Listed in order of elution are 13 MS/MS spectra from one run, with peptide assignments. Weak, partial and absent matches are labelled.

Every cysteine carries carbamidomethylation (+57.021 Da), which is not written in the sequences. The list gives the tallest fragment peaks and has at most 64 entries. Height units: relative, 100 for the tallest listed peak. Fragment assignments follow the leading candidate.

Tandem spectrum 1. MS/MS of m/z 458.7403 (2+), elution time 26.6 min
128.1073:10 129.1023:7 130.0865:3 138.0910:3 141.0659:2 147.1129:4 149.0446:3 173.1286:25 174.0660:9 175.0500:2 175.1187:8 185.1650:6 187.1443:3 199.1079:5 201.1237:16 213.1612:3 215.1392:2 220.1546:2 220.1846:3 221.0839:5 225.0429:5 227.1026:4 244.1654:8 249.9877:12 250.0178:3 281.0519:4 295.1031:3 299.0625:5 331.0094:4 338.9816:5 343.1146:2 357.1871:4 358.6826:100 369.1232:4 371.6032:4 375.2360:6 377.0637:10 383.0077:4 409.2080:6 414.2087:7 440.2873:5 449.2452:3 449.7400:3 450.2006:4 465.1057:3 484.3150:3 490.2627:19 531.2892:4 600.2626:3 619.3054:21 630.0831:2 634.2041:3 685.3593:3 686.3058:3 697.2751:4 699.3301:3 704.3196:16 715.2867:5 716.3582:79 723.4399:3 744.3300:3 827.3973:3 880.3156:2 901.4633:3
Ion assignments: 173.1286 = a2, 175.1187 = y1, 199.1079 = internal TP, 201.1237 = b2, 227.1026 = internal PE, 358.6826 = y6(2+), 375.2360 = y3, 409.2080 = y7(2+), 449.7400 = p-H2O(2+), 490.2627 = y4, 619.3054 = y5, 699.3301 = y6-NH3, 716.3582 = y6
Assignment: VTPEDSLR (confidence 0.95)

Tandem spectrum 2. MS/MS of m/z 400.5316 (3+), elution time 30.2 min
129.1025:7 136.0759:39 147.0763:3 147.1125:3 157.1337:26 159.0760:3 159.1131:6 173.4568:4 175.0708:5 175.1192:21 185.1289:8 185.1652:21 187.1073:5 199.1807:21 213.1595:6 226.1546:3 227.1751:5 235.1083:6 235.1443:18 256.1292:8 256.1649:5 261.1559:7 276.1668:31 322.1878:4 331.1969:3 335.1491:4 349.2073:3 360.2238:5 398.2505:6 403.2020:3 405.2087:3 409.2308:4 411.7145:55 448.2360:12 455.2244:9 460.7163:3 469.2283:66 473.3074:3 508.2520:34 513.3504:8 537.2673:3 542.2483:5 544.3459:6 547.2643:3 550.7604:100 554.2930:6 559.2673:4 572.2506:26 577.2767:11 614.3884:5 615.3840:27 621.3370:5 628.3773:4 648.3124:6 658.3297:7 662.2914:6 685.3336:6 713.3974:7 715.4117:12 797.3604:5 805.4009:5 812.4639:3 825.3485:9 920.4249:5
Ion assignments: 136.0759 = imm. Y, 175.1192 = y1, 235.1443 = a2, 276.1668 = y2, 403.2020 = y6-NH3(2+), 405.2087 = y3, 411.7145 = y6(2+), 460.7163 = y7-NH3(2+), 469.2283 = y7(2+), 542.2483 = y8-NH3(2+), 547.2643 = internal FNRE, 550.7604 = y8(2+), 658.3297 = y5-NH3, 805.4009 = y6-NH3, 920.4249 = y7-NH3
Assignment: VYDFNRETR (confidence 0.98)

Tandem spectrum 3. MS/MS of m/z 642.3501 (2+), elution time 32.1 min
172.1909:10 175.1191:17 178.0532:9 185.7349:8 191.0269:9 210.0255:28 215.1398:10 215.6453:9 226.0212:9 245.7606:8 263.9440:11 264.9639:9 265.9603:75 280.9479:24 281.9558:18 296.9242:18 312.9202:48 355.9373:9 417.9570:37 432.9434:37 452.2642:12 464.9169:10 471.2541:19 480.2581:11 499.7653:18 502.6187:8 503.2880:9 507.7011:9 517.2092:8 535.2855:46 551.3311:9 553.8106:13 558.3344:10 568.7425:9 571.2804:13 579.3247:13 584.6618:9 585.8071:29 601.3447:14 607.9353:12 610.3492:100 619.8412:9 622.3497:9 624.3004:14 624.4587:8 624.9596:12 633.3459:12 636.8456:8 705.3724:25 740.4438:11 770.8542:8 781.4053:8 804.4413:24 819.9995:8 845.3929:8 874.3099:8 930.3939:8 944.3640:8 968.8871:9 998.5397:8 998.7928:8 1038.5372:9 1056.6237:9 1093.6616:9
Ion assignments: 175.1191 = y1, 215.1398 = b2, 452.2642 = a5, 471.2541 = y9(2+), 480.2581 = b5, 499.7653 = y10(2+), 503.2880 = y11-CH4SO(2+), 535.2855 = y11(2+), 551.3311 = a6, 553.8106 = y12-CH4SO(2+), 558.3344 = y6, 579.3247 = b6, 585.8071 = y12(2+), 610.3492 = p-CH4SO(2+), 633.3459 = p-H2O(2+), 705.3724 = y7, 740.4438 = y8-CH4SO, 804.4413 = y8, 1038.5372 = b11
Assignment: ITAGHVM(ox)AGAIAR (confidence 0.98)

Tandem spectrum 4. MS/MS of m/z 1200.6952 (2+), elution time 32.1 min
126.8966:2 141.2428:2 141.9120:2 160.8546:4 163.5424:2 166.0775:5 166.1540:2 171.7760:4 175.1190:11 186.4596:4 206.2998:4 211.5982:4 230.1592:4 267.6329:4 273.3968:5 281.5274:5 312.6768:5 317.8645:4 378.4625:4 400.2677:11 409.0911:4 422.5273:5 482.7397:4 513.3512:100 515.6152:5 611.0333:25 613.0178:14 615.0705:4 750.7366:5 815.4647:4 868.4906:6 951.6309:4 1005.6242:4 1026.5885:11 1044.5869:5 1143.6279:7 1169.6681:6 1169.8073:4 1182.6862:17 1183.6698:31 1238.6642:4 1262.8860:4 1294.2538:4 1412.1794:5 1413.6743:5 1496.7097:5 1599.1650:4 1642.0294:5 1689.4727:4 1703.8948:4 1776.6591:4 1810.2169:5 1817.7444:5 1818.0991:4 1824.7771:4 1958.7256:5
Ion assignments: nothing assigned
Assignment: none found

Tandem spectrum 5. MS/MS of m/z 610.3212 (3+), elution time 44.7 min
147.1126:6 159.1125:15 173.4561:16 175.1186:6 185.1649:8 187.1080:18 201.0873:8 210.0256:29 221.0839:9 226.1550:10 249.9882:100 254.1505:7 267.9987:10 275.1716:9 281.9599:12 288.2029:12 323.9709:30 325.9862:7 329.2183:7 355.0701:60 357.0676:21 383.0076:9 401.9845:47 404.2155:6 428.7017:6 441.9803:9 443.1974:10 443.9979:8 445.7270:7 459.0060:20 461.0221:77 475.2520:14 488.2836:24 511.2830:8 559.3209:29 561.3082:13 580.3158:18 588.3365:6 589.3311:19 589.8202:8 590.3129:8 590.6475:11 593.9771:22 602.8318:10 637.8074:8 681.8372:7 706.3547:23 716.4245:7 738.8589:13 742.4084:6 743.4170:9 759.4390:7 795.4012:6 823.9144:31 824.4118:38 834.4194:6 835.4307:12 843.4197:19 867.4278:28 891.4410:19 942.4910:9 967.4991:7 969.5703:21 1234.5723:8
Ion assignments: nothing assigned
Assignment: no peptide assigned

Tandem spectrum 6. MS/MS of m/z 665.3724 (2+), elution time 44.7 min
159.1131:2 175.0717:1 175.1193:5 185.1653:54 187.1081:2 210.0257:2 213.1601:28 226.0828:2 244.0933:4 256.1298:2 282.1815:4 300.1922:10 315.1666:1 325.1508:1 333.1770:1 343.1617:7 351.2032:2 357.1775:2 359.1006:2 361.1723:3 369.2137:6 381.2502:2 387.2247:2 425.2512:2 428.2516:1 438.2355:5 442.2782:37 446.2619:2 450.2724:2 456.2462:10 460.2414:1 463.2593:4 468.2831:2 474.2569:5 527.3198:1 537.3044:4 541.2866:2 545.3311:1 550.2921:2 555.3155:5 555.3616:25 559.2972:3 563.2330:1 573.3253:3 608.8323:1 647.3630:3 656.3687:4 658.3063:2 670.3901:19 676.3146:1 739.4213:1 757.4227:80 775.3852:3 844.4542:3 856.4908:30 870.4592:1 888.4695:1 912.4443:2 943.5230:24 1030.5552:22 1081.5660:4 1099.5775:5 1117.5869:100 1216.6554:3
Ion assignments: nothing assigned
Assignment: no reliable match

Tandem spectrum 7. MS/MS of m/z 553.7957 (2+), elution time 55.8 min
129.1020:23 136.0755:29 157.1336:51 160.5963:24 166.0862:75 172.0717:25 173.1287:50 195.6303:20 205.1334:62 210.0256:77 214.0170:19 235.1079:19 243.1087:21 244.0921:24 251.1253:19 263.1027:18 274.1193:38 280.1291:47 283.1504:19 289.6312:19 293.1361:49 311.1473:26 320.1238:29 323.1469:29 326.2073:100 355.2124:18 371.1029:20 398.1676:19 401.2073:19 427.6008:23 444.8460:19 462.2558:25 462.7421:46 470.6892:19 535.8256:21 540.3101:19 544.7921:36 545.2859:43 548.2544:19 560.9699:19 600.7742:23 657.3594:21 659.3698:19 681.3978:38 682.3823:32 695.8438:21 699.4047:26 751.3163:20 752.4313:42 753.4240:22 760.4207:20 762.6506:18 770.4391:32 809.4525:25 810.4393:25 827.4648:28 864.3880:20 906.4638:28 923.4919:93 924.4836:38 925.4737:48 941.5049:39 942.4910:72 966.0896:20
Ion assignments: 166.0862 = y1, 243.1087 = internal AGN, 263.1027 = y2-NH3, 280.1291 = y2, 320.1238 = y3-NH3, 462.2558 = b9-H2O(2+), 462.7421 = b9-NH3(2+), 544.7921 = p-H2O(2+), 545.2859 = p-NH3(2+), 681.3978 = b6-H2O, 682.3823 = b6-NH3, 699.4047 = b6, 752.4313 = b7-H2O, 770.4391 = b7, 809.4525 = b8-H2O, 810.4393 = b8-NH3, 827.4648 = b8, 923.4919 = b9-H2O, 924.4836 = b9-NH3, 941.5049 = b9
Assignment: QKVTELAGNF (confidence 0.75)

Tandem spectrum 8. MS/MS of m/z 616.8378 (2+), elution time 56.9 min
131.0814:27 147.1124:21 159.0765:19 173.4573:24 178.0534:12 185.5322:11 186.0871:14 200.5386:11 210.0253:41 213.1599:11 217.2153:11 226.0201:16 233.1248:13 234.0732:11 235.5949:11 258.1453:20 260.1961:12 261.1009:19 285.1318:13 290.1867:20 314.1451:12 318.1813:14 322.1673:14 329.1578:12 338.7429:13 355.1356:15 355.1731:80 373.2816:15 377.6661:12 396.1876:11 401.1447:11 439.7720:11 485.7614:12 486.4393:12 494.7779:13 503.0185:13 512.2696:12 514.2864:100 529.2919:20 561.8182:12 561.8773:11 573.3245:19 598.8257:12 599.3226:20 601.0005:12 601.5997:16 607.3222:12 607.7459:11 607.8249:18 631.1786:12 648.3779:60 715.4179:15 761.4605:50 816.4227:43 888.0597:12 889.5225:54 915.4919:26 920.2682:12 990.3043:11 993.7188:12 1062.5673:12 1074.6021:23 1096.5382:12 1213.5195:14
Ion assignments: 131.0814 = a2, 147.1124 = y1, 159.0765 = b2, 260.1961 = y2, 314.1451 = internal GQQ, 373.2816 = y3, 529.2919 = y9-NH3(2+), 573.3245 = y10(2+), 607.8249 = p-H2O(2+), 648.3779 = y5, 761.4605 = y6, 889.5225 = y7, 1074.6021 = y9
Assignment: SAGQQIM(ox)QLIK (confidence 0.95)

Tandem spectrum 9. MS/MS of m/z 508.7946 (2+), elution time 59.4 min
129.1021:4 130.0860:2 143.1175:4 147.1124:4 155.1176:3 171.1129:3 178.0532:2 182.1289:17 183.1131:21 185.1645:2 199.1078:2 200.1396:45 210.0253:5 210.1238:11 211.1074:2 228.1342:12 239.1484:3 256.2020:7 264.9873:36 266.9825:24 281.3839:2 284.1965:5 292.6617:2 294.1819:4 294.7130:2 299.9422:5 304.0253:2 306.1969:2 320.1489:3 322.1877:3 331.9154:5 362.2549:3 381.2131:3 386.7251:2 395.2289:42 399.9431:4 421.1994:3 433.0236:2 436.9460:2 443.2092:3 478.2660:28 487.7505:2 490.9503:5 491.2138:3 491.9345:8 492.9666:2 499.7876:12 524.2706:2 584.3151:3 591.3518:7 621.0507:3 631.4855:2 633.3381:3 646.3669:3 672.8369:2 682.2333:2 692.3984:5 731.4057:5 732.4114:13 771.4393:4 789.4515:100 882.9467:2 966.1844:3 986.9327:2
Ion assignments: 129.1021 = y1-H2O, 130.0860 = y1-NH3, 147.1124 = y1, 171.1129 = internal PT-CO, 199.1078 = internal PT, 200.1396 = a2, 210.1238 = b2-H2O, 211.1074 = b2-NH3, 228.1342 = b2, 294.1819 = y2, 381.2131 = y3, 395.2289 = y7(2+), 478.2660 = y4, 499.7876 = p-H2O(2+), 591.3518 = y5, 692.3984 = y6, 771.4393 = y7-H2O, 789.4515 = y7
Assignment: QVPTLPSFK (confidence 0.98)

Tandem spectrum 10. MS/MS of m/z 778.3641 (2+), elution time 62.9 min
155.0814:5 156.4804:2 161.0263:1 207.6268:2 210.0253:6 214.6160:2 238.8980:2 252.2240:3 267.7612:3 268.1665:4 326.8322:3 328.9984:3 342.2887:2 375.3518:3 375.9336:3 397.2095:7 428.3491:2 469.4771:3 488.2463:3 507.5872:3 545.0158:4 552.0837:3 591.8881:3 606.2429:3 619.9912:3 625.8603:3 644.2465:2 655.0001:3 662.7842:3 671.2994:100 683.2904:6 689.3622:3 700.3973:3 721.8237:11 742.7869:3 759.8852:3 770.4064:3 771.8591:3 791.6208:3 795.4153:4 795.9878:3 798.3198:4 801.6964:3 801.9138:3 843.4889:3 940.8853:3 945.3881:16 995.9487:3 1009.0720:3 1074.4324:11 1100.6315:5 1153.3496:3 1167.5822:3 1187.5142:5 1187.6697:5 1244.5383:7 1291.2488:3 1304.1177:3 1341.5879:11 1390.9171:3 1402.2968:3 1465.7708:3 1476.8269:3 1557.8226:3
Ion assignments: 155.0814 = internal PG, 268.1665 = internal PGL, 397.2095 = internal PGLE, 662.7842 = y11-NH3(2+), 671.2994 = y11(2+), 683.2904 = y5, 721.8237 = y12(2+), 798.3198 = y6, 945.3881 = y7, 1074.4324 = y8, 1187.5142 = y9, 1244.5383 = y10, 1341.5879 = y11
Assignment: ITPGLEFDCQGYR (confidence 0.99)

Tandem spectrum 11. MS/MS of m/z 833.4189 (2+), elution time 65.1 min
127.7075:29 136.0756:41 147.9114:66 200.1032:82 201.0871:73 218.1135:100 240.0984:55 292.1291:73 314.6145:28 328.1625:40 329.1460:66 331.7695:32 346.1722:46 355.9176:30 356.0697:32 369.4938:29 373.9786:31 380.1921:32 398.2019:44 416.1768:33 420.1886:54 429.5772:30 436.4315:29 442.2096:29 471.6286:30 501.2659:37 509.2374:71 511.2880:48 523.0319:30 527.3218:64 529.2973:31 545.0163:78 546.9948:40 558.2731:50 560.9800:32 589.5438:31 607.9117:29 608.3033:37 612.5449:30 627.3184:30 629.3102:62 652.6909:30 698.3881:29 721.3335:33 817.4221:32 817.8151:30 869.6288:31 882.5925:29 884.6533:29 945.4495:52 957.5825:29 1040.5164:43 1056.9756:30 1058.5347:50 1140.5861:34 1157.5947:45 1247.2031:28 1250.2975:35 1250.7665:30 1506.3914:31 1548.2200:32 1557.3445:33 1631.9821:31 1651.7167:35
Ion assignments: 136.0756 = imm. Y, 200.1032 = y2-H2O, 201.0871 = y2-NH3, 218.1135 = y2, 328.1625 = y3-H2O, 329.1460 = y3-NH3, 346.1722 = y3, 398.2019 = b4-H2O, 420.1886 = internal YQQ, 509.2374 = y4, 511.2880 = b5-H2O, 529.2973 = b5, 608.3033 = y5, 945.4495 = b9, 1040.5164 = b10-H2O, 1058.5347 = b10, 1140.5861 = b11-NH3, 1157.5947 = b11
Assignment: VNTTIACGQIVYQQA (confidence 0.90)

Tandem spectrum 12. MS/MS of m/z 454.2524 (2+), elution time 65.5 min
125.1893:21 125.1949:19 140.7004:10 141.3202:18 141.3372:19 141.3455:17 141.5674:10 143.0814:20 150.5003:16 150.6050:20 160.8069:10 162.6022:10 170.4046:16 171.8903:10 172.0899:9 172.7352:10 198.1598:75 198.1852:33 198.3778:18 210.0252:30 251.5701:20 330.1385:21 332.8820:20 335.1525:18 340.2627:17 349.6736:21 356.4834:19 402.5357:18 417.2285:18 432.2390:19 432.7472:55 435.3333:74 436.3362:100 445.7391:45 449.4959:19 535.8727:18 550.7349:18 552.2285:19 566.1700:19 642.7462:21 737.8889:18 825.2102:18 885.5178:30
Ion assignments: nothing assigned
Assignment: no reliable match

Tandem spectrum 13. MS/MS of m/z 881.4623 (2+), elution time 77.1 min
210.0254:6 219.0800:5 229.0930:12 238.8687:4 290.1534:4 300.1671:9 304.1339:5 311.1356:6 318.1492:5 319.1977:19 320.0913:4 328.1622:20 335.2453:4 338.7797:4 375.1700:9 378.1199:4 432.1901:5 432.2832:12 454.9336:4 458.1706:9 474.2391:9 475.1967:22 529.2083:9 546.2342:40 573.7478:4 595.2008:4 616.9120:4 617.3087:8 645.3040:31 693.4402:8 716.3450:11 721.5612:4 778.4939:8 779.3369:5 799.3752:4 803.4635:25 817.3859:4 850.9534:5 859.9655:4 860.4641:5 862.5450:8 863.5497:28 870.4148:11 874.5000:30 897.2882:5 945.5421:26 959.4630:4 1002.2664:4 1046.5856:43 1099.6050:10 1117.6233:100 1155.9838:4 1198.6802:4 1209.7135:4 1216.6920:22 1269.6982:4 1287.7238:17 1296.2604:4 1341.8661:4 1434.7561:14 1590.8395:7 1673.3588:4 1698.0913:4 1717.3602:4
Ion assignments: nothing assigned
Assignment: unknown

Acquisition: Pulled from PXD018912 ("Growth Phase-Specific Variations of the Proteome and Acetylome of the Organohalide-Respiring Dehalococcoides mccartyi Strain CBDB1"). Material from Dehalococcoides mccartyi CBDB1 was analysed. Sample conditions: strain: CBDB1; material: cells; medium: carbonate-buffered synthetic medium with acetate, hydrogen and 1,2,3-trichlorobenzene. Protease used: trypsin.